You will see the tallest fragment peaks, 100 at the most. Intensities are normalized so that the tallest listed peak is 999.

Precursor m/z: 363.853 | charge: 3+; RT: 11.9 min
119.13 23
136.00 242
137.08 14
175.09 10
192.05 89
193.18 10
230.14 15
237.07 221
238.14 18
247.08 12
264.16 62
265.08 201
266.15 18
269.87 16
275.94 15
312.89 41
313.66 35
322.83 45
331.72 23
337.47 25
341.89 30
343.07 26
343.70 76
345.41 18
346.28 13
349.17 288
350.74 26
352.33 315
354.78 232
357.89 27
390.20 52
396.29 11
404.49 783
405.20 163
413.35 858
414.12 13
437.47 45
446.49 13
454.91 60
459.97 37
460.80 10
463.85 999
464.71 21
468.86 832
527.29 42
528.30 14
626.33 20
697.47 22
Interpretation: YTQAVHNTR (0.99)
Elemental formula: C46H72N16O15 | Theoretical neutral mass: 1088.5363 Da | Bonds covered: 6 of 8 | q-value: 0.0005
Assignments: y3+ = 390.20 | y4+ = 527.29 | y4++ = 264.16 | y5+ = 626.33 | y6+ = 697.47 | y6++ = 349.17 | y7++ = 413.35 | y8++ = 463.85 | b2+ = 265.08 | b6++ = 350.74 | a2+ = 237.07 | imm. Y = 136.00 | y4+ 13C = 528.30

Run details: The sample was digested using trypsin. MS/MS on LTQ Orbitrap Velos, fragmentation by CID. Fragment m/z values are accurate only to about 0.5.